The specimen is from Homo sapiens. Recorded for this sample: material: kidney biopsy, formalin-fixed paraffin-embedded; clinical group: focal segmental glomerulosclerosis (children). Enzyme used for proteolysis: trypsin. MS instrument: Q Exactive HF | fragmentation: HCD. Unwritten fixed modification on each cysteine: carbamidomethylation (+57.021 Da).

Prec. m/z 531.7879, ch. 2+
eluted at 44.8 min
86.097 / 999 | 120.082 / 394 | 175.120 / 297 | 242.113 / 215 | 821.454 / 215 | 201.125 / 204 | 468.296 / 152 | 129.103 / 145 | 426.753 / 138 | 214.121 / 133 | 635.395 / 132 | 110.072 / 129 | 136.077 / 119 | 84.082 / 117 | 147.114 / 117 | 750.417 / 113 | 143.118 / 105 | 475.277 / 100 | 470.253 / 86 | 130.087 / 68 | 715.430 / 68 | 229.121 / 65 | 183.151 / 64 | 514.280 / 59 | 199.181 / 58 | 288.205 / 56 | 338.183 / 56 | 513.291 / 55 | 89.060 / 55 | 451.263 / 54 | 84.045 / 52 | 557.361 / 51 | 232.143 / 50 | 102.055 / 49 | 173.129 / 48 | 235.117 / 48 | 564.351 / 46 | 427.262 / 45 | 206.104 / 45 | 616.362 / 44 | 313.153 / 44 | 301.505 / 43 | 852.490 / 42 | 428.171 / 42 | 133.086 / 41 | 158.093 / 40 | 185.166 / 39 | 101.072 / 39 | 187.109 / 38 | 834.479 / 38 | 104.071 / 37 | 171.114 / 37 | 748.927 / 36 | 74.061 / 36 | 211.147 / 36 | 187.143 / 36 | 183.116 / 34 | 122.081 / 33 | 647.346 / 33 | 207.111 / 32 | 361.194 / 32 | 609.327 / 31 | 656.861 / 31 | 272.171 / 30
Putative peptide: (fo)-GGVADALLYR
Posterior probability: 0.85
Modified residues: formylation on the N-terminus
Formula: C47H75N13O15
Precursor mass error: +10.0 ppm
Intensity explained: 45%
Measured neutral mass: 1061.561 Da
Order not fixed by the main ion series: G1-V3
Fragment ions: {"175.120": "y_1", "338.183": "y_2", "451.263": "y_3", "564.351": "y_4", "635.395": "y_5", "750.417": "y_6", "821.454": "y_7", "242.113": "b_3", "313.153": "b_4", "428.171": "b_5", "158.093": "y_1-NH3", "214.121": "a_3", "143.118": "int(VA-CO)", "171.114": "int(VA)", "86.097": "L/I immonium", "136.077": "Y immonium"}